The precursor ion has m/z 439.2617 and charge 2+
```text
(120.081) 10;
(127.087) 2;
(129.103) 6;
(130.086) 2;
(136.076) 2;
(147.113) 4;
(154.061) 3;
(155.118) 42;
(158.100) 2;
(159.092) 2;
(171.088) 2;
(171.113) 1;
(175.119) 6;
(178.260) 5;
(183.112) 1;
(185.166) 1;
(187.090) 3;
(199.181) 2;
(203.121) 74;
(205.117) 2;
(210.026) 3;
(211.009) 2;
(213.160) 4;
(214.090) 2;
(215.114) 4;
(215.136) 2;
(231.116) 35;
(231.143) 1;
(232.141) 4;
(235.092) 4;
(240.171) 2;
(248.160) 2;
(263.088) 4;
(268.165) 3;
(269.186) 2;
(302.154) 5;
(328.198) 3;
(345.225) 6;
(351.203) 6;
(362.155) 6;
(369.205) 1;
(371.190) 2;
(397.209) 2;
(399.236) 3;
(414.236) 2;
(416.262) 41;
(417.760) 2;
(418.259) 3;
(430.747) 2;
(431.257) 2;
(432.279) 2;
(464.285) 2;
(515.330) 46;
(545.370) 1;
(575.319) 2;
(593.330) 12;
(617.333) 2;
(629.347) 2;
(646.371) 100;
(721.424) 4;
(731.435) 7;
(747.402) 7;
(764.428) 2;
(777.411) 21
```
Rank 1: LK[+43.0058]ELFGK, probability 25% or [+43.0058]-LKELFGK, probability 15%
The site of the modification is ambiguous.
Ion assignments (top candidate):
* 120.08 = Imm-F
* 129.10 = y1-H2O
* 130.09 = y1-NH3
* 147.11 = y1
* 268.17 = b2-NH3
* 351.20 = y3
* 397.21 = b3-NH3
* 414.24 = b3
* 430.75 = precursor-NH3++
* 464.29 = y4
* 575.32 = y5-H2O
* 593.33 = y5
* 747.40 = y6-NH3
* 764.43 = y6

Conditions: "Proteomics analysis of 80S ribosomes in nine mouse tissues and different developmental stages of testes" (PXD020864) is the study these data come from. Source species: Mus musculus. Sample details: material: testis; time: 4 weeks postnatal; extract: 80S ribosome (monosome) proteins. Protease: trypsin. MS instrument: Orbitrap Fusion Lumos | fragmentation: HCD.